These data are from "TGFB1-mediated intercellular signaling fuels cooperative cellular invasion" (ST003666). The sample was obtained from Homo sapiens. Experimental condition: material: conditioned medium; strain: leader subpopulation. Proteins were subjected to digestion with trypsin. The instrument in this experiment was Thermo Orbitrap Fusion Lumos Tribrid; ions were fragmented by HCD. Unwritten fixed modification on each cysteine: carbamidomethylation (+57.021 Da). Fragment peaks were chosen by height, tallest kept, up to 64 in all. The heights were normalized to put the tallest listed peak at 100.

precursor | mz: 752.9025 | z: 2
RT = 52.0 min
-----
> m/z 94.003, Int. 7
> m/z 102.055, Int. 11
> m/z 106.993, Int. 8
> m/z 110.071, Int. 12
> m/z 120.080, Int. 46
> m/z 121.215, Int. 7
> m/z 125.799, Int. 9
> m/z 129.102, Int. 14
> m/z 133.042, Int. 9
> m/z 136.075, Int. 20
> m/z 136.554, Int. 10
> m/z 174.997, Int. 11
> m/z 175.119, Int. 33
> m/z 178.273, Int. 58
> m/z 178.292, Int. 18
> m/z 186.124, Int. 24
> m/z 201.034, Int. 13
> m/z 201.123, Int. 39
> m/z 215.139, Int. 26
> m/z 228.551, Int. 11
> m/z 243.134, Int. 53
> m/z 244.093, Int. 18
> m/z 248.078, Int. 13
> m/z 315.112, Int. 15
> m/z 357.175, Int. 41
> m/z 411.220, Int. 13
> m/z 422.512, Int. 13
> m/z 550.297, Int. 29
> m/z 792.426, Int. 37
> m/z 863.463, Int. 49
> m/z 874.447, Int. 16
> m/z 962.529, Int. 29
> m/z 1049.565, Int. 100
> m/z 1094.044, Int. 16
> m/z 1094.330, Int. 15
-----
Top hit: LENVSVALEFLDR
Confidence: firm, 99%
Modifications: none | Mass error: -1.9 ppm | Intensity explained: 56% | Bond coverage: 8 of 12 | Precursor neutral mass: 1503.790 Da | Order not fixed by the main ion series: L1-E2, L8-E9, F10-D12
Ion assignments:
y1 175.119
y4 550.297
y6 792.426
y7 863.463
y8 962.529
y9 1049.565
b2 243.134
b3 357.175
a2 215.139
EN internal 244.093
imm(E) 102.055
imm(F) 120.080